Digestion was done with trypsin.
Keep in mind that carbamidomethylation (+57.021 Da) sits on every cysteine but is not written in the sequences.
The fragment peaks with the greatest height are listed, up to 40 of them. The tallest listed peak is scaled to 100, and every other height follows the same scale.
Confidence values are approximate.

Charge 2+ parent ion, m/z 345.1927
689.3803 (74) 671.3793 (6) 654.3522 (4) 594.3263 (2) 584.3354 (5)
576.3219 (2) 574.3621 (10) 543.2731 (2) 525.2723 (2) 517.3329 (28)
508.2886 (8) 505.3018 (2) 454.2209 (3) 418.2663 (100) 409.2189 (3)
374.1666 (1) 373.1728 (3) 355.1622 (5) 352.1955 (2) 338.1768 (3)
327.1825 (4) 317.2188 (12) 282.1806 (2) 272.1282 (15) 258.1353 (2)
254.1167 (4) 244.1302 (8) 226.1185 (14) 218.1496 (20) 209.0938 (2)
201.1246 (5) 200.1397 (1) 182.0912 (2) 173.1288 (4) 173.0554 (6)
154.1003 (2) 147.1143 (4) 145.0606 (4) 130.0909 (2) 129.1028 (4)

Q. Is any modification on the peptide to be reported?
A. None to report.

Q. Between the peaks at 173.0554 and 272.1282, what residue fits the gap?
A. They sit 99.0728 apart, and that matches valine (V) (residue mass 99.0684).

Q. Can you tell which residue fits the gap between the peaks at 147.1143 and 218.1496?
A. Difference 71.0353, in line with alanine (A) (residue mass 71.0371).

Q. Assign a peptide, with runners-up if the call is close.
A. DGVTVAK
How sure: 0.99

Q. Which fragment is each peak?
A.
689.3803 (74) [p] 671.3793 (6) [n/a] 654.3522 (4) [n/a] 594.3263 (2) [n/a] 584.3354 (5) [n/a]
576.3219 (2) [n/a] 574.3621 (10) [y6] 543.2731 (2) [b6] 525.2723 (2) [b6-H2O] 517.3329 (28) [y5]
508.2886 (8) [n/a] 505.3018 (2) [n/a] 454.2209 (3) [b5-H2O] 418.2663 (100) [y4] 409.2189 (3) [n/a]
374.1666 (1) [n/a] 373.1728 (3) [b4] 355.1622 (5) [b4-H2O] 352.1955 (2) [n/a] 338.1768 (3) [n/a]
327.1825 (4) [n/a] 317.2188 (12) [y3] 282.1806 (2) [n/a] 272.1282 (15) [b3] 258.1353 (2) [n/a]
254.1167 (4) [b3-H2O] 244.1302 (8) [a3] 226.1185 (14) [n/a] 218.1496 (20) [y2] 209.0938 (2) [n/a]
201.1246 (5) [y2-NH3] 200.1397 (1) [y2-H2O] 182.0912 (2) [n/a] 173.1288 (4) [n/a] 173.0554 (6) [b2]
154.1003 (2) [n/a] 147.1143 (4) [y1] 145.0606 (4) [a2] 130.0909 (2) [n/a] 129.1028 (4) [y1-H2O]